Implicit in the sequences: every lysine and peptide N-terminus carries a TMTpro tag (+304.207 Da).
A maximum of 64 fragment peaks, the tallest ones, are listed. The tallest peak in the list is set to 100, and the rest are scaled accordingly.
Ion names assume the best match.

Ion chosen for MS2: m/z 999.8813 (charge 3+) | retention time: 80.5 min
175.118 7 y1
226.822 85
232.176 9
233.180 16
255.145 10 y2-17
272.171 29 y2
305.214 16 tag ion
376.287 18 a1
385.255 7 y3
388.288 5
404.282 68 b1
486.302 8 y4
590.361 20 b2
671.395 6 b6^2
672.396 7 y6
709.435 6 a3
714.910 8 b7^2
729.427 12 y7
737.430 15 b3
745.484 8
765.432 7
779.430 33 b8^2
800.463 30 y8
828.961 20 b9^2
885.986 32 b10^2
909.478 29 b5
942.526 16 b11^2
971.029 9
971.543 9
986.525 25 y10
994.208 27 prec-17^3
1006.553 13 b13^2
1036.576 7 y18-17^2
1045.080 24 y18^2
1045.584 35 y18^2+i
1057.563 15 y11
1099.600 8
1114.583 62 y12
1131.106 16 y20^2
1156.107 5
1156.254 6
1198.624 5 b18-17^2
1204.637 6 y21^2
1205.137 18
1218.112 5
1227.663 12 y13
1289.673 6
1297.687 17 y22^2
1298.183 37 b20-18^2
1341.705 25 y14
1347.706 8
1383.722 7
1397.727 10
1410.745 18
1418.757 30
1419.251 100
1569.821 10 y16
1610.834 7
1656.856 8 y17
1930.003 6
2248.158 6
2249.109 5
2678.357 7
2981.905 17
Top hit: VWFGDKSEVNLGAGEAGSVTIPR
P(correct): 99%
PTMs: only the fixed ones
Elemental formula: C122[13C]14H215N31[15N]4O40
Precursor mass error: +0.1 ppm
Matched intensity: 64%
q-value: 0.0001
Order taken from the database: G4-D5, G14-E15, S18-V19

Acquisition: The digest was prepared with trypsin. These spectra were measured on Orbitrap Fusion Lumos.